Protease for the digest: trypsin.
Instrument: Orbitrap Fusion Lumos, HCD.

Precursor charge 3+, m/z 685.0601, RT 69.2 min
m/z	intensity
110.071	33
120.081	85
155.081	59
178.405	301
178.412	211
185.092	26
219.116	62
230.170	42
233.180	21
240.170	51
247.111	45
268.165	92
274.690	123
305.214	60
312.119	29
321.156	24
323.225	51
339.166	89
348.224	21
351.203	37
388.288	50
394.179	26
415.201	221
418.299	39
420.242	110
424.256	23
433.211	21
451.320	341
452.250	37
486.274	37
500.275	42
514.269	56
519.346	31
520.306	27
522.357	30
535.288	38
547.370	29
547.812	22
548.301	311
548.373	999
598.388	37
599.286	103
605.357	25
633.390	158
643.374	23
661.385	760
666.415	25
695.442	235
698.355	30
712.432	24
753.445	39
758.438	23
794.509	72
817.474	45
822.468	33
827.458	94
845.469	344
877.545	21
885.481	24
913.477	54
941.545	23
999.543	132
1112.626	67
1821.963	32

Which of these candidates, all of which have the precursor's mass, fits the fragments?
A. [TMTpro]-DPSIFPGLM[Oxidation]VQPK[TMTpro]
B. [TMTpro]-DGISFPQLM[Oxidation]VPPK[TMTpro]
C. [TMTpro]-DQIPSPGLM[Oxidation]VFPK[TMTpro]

C; [TMTpro]-DQIPSPGLM[Oxidation]VFPK[TMTpro].

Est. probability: 0.99
Matched peaks: 548.373 = y2, 661.385 = b3, 845.469 = b5, 451.320 = y1, 548.301 = b2, 695.442 = y3, 415.201 = internal PGLM[Oxidation], 633.390 = a3, 999.543 = b7, 274.690 = y2(2+), 420.242 = b1, 599.286 = internal PSPGLM[Oxidation], 827.458 = b5-18, 268.165 = internal PGL, 339.166 = internal PSPG, 120.081 = imm F, 794.509 = y4, 1112.626 = b8, 219.116 = internal M[Oxidation]V-28, 305.214 = tag ion, 155.081 = internal PG, 514.269 = internal PGLM[Oxidation]V, 817.474 = y12(2+), 247.111 = internal M[Oxidation]V, 753.445 = y11(2+), 452.250 = internal PSPGL, 520.306 = a2, 185.092 = internal PS, 394.179 = internal M[Oxidation]VF, 758.438 = b4, 643.374 = b3-18, 941.545 = y5, 547.812 = y7-17(2+), 877.545 = y5-64, 348.224 = y3(2+)